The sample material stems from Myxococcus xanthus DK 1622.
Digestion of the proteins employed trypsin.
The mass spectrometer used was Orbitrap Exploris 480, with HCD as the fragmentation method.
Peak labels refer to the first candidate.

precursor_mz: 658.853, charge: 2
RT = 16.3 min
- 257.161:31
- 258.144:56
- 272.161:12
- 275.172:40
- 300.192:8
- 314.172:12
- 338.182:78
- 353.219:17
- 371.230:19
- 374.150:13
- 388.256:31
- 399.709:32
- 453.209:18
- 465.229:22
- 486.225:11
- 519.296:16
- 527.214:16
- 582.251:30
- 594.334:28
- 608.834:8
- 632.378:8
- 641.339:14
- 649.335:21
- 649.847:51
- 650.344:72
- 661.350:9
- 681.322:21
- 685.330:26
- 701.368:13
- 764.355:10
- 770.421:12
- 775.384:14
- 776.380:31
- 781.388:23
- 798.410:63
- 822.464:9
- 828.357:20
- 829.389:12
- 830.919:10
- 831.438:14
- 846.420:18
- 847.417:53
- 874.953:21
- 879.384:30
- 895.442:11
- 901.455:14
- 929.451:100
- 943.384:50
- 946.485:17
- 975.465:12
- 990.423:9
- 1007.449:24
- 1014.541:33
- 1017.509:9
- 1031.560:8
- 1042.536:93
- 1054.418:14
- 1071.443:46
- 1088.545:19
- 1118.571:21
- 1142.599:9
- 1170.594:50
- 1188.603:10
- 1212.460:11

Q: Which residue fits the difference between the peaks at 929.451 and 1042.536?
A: The separation is 113.085, consistent with leucine or isoleucine (L/I) at residue mass 113.084.

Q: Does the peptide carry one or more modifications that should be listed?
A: Nope.

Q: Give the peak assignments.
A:
ion	m/z
y(2) +QK	275.172
y(3) +L	388.256
y(4) +M	519.296
y(5) +L	632.378
y(9)	1031.560
y(10)++ +R	594.334
b(6)	685.330
b(7) +L	798.410
b(7)++	399.709
b(8) +M	929.451
b(8)++	465.229
b(9) +L	1042.536
b(10) +Q	1170.594
y(2)-H2O	257.161
y(2)-NH3	258.144
y(3)-NH3	371.230
b(7)-NH3	781.388
a(8)	901.455
a(9)	1014.541
a(10)	1142.599
prec-H2O++	649.847
prec-NH3++	650.344

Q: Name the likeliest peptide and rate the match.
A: ERAEAQLMLQK
Conf.: almost certain
Likely also present: NMQDM[Oxidation]VEDYR, charge 2, m/z 658.77; its peaks: y(2) 338.182, b(3) 374.150, y(3) 453.209, y(4) 582.251, y(5) 681.322, y(6) 828.357, y(7) 943.384, y(8) 1071.443